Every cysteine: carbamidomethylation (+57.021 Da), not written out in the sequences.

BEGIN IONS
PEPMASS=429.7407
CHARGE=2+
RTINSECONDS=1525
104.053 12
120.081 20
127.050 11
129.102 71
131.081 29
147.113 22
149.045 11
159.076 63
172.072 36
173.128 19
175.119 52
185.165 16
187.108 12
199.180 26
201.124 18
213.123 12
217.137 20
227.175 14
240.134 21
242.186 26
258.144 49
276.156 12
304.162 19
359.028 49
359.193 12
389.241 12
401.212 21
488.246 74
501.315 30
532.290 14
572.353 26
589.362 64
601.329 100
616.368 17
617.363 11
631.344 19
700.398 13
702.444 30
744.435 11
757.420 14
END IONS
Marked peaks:
* 175.119 = y1 +R
* 304.162 = y2 +E
* 401.212 = y3 +P
* 488.246 = y4 +S
* 601.329 = y5 +I
* 700.398 = y6 +V
* 757.420 = y7 +G
* 159.076 = b2 +TG
* 258.144 = b3 +V
* 240.134 = b3-H2O
* 131.081 = a2
* 173.128 = IS-CO internal
* 201.124 = IS internal
Plausible peptides:
* TGVISPER, 90%
Formula: C36H63N11O13 | Calculated mass: 857.4607 Da | Mass error: +7.2 ppm | Cleavages seen: 7 of 7 | Taxon: Homo sapiens | Peptide ends: one end was not made by the enzyme | Order not fixed by the main ion series: none

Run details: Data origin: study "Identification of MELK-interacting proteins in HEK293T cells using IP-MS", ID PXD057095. Sampled organism(s): Homo sapiens. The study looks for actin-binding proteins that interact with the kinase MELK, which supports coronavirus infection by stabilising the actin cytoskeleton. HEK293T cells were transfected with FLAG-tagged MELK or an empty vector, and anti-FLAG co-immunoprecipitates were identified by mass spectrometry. Recorded for this sample: strain: HEK293T; material: cell lysate; extract: anti-FLAG immunoprecipitate, 3×FLAG peptide eluate; time: 48 h after transfection. Digestion: trypsin. Setup: Q Exactive HF, HCD.